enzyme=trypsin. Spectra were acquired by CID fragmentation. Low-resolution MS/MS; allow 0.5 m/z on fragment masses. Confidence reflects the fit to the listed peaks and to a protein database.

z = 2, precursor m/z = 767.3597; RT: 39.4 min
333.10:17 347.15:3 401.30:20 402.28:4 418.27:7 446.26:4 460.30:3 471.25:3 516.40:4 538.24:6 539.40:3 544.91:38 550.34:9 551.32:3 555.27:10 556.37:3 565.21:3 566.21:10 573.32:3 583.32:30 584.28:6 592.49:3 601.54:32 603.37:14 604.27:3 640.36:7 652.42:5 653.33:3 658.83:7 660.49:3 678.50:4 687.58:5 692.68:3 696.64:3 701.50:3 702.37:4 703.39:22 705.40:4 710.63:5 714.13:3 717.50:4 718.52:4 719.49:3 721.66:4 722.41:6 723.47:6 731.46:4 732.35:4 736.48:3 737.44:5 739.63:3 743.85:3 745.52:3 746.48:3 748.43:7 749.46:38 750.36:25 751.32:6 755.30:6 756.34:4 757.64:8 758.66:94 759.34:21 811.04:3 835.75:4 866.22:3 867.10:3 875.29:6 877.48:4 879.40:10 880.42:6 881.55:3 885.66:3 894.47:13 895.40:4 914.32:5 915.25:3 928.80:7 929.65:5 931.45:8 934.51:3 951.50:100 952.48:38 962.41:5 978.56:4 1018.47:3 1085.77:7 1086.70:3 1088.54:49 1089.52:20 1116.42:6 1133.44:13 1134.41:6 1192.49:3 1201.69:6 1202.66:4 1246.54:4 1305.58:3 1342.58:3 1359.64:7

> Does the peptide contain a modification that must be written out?
Yes, the peptide has carbamidomethylation on C1.

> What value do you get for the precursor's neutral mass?
The calculation (m/z − 1.00728) × 2 returns 1532.705 Da.

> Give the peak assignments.
mz,ion
401.30,y3 +LLR
516.40,y4 +D
603.37,y5 +S
894.47,y7 +QY
951.50,y8 +G
1088.54,y9 +H
544.91,y9(2+)
1201.69,y10 +I
601.54,y10(2+)
333.10,b3 +C(cam)GD
446.26,b4 +I
583.32,b5 +H
640.36,b6 +G
931.45,b8 +QY
1018.47,b9 +S
1133.44,b10 +D
1246.54,b11 +L
1359.64,b12 +L
748.43,y6-18
877.48,y7-17
934.51,y8-17
565.21,b5-18
566.21,b5-17
914.32,b8-17
1116.42,b10-17
1342.58,b12-17
418.27,a4
555.27,a5
758.66,precursor-18(2+)
759.34,precursor-17(2+)
402.28,y3+i
584.28,b5+i
604.27,y5+i
895.40,y7+i
915.25,b8-17+i
952.48,y8+i
1089.52,y9+i
1134.41,b10+i
1202.66,y10+i

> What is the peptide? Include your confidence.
{"C(cam)GDIHGQYSDLLR": 0.99}

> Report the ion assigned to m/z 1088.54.
Ion: y9. m/z: 1088.54. Corresponds to the last 9 residues (HGQYSDLLR), charge 1+.

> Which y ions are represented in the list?
y3, y4, y5, y7, y8, y9 and y10.

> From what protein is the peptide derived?
Serine/threonine-protein phosphatase (CHLRE_06g292550v5, Q9XGU3), residues 59 to 71.